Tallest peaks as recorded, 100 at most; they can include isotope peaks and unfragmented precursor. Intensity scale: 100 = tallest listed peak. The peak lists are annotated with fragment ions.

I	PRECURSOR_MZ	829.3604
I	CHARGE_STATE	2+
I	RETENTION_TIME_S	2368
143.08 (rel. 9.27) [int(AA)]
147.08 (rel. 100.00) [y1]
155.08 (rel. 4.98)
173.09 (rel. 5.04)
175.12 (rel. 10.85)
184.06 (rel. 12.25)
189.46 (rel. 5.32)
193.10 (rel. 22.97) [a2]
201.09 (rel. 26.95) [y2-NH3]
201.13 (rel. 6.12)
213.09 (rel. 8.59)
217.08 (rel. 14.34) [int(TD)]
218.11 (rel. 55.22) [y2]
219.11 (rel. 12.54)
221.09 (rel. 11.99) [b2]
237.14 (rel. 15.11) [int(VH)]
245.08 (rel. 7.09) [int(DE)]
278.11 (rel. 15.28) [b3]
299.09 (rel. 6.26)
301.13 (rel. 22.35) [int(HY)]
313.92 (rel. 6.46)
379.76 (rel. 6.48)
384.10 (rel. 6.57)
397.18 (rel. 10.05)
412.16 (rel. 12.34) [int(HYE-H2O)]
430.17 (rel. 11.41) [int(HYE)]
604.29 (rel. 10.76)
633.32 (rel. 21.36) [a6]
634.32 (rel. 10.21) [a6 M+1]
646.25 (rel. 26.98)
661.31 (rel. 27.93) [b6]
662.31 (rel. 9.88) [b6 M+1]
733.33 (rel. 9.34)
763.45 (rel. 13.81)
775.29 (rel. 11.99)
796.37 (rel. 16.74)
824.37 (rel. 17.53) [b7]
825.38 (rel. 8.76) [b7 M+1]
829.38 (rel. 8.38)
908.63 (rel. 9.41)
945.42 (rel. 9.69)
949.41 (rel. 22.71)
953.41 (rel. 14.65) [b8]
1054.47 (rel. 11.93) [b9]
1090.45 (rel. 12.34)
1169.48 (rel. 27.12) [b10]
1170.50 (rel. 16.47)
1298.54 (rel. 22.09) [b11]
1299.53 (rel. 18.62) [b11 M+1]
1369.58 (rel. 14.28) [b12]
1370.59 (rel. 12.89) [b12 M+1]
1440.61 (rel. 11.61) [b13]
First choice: GYGFVHYETDEAAAQ
Assignment confidence: confident, 99%
PTMs: none
Molecular formula: C74H100N18O26
Cleavages seen: 11 of 14
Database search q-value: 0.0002
Protein match: Polyadenylate-binding protein (MMYC01_207525, A0A175VW94)
Position in protein: 194-208
Taxon: Madurella mycetomatis
Termini: one end was not made by the enzyme
Residues whose order the peaks leave open: G1-Y2, F4-H6

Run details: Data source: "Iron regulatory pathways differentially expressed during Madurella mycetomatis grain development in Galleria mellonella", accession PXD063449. The sample was taken from Madurella mycetomatis. The sample: strain: MM55; material: mycelia; treatment: iron limitation; time: 7 days; medium: iron-deplete yeast nitrogen base with glucose and glutamine, pH 6.5; extract: SDS lysate, FASP tryptic digest. The digesting enzyme was trypsin. Instrument and fragmentation method: Q Exactive, HCD.